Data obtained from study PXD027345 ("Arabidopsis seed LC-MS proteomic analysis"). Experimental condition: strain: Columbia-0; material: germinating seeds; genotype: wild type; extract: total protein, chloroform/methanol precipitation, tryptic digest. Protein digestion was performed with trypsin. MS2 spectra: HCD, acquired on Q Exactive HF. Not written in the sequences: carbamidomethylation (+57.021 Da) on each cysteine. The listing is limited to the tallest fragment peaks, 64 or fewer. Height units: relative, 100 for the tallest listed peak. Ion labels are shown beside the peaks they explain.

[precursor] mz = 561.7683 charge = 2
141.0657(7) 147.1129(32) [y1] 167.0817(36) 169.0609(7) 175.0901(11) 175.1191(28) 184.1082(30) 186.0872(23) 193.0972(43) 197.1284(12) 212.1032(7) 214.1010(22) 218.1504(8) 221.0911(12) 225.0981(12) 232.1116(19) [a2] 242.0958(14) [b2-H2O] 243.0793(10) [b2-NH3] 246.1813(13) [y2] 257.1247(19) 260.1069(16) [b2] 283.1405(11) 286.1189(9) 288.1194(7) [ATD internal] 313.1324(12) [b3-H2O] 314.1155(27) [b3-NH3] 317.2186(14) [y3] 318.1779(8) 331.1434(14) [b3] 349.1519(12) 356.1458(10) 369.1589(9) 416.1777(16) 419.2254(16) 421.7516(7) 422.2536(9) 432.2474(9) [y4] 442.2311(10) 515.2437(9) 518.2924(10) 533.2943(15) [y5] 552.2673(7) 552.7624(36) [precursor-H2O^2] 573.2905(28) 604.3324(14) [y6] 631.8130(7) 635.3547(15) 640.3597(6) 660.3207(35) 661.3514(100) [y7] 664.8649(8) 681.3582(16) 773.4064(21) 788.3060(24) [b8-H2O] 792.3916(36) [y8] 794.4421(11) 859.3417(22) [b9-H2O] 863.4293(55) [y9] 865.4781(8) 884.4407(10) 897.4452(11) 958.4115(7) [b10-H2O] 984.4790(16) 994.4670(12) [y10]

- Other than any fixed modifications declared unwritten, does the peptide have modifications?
  No modification to report.

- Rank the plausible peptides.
  QMAMGATDAVK
ID confidence: 99%
Other candidates: none in contention

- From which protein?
  Late embryogenesis abundant protein 7 (LEA7, Q96270), residues 126 to 136 (other genes whose proteins hold it: 1).

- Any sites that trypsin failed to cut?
  Count: 0.

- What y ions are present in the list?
  y1, y2, y3, y4, y5, y6, y7, y8, y9 and y10.

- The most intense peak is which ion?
  The signal at m/z 661.3514 corresponds to y7, namely the last 7 residues (GATDAVK), charge 1+.